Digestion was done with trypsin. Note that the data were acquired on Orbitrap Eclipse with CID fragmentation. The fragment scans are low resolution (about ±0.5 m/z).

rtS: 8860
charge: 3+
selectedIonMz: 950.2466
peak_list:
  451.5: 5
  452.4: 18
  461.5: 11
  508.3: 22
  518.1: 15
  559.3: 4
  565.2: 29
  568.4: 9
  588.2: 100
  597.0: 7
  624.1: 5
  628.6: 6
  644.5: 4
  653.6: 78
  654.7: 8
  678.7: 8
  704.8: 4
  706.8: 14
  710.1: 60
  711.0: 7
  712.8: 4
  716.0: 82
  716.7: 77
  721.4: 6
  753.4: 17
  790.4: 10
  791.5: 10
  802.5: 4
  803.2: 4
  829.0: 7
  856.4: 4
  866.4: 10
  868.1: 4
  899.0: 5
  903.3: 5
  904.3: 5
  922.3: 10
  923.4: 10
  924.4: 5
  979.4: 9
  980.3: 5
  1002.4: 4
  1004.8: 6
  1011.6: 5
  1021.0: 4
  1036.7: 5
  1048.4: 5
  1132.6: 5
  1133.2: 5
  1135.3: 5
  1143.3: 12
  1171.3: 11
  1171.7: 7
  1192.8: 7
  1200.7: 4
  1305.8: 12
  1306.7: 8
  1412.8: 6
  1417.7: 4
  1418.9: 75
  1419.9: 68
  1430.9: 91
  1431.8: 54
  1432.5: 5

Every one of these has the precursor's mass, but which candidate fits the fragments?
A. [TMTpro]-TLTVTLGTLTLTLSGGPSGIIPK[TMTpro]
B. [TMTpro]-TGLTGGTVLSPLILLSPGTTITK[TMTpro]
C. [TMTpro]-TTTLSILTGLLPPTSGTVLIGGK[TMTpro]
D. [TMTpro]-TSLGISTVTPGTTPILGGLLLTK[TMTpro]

Best fit: C
How many b and y ions match? 7 for A, 4 for B, 17 for C and 3 for D.

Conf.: confident, 99%
Explained peaks: 1430.9 (y12) | 716.0 (y12^2) | 653.6 (b10^2) | 1418.9 (b11) | 1419.9 (b11+i) | 710.1 (b11^2) | 1431.8 (y12+i) | 565.2 (y3) | 508.3 (y2) | 518.1 (b7^2) | 1305.8 (b10) | 461.5 (b6^2) | 1171.3 (b21^2) | 791.5 (y5) | 790.4 (b5-H2O) | 568.4 (y9^2 or b8^2) | 1306.7 (b10+i) | 1192.8 (b9) | 829.0 (y14^2) | 1412.8 (y12-H2O) | 721.4 (b4)